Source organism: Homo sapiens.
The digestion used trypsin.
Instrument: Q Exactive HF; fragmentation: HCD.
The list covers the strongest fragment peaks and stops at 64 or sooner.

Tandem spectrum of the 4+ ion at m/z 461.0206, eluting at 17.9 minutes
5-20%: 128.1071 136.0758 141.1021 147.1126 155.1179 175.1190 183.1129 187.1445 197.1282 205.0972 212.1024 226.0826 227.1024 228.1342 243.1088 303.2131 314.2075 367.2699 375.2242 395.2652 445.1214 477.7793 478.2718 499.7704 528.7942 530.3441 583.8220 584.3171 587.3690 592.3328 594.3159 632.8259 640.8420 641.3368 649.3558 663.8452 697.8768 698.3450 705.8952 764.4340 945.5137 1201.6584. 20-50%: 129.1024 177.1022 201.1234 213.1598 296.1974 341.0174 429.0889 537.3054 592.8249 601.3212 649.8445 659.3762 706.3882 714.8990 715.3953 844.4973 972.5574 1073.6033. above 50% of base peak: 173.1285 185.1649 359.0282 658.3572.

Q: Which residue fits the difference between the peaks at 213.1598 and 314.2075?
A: The difference is 101.0477, which corresponds to threonine (T), residue mass 101.0477.

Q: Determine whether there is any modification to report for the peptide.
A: Yes, it has carbamidomethylation on K10.

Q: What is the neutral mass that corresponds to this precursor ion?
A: Subtract 1.00728 from the m/z and multiply the result by 4: 1840.053 Da.

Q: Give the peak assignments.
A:
147.11: y1 +K
303.21: y2 +R
530.34: y4 +NL
659.38: y5 +E
844.50: y6 +K[Carbamidomethyl]
972.56: y7 +Q
1073.60: y8 +T
537.31: y8^2
1201.66: y9 +Q
658.36: y10^2 +N
714.90: y11^2 +I
764.43: y12^2 +V
213.16: b2 +VL
314.21: b3 +T
129.10: y1-18
477.78: y7-18^2
478.27: y7-17^2
528.79: y8-17^2
592.33: y9-18^2
592.82: y9-17^2
649.36: y10-18^2
649.84: y10-17^2
705.90: y11-18^2
706.39: y11-17^2
296.20: b3-18
395.27: b4-18
185.16: a2
173.13: int TV-28
183.11: int TV-18
201.12: int TV
228.13: int IN
243.11: int NQ
715.40: y11^2 isotope

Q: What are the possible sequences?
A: VLTVINQTQK[Carbamidomethyl]ENLRK [90%]

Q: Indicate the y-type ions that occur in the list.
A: y1, y2, y4, y5, y6, y7, y8, y9, y10, y11 and y12.

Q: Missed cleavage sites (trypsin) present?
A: 1 left uncut: after R14.